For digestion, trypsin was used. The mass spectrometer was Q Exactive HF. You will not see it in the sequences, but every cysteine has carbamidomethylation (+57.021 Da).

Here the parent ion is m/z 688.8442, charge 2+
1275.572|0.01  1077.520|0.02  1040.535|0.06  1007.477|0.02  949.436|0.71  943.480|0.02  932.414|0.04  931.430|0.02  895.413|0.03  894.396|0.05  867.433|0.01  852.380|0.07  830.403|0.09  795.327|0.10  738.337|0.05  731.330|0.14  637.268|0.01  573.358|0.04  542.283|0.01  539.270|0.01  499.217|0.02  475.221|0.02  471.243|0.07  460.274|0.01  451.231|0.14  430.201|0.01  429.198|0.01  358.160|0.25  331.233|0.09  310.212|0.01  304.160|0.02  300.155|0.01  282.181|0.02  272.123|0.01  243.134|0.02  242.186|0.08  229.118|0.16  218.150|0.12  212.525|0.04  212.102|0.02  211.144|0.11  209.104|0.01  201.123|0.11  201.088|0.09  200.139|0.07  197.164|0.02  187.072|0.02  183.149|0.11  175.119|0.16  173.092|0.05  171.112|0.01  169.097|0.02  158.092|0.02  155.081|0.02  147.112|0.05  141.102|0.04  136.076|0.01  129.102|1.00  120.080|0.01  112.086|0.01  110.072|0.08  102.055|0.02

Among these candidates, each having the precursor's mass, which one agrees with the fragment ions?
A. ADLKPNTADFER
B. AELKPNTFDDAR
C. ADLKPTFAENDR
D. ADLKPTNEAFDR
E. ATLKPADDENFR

A, that is, ADLKPNTADFER. Matched b and y ions by option: 11 for A, 2 for B, 8 for C, 8 for D and 3 for E.

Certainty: high, 99%
Peak annotations: 175.119 y1, 304.160 y2, 451.231 y3, 738.337 y6, 852.380 y7, 949.436 y8, 475.221 y8²⁺, 1077.520 y9, 539.270 y9²⁺, 187.072 b2, 300.155 b3, 158.092 y1-NH3, 931.430 y8-H2O, 932.414 y8-NH3, 499.217 PNTAD internal, 102.055 imm E, 112.086 imm R-NH3, 120.080 imm F
Further peaks fit a co-eluting peptide: AEAPLVGTGM(+15.99)EER/2 at m/z 688.33, with 201.088 b2, 272.123 b3, 795.327 y7, 894.396 y8, 1007.477 y9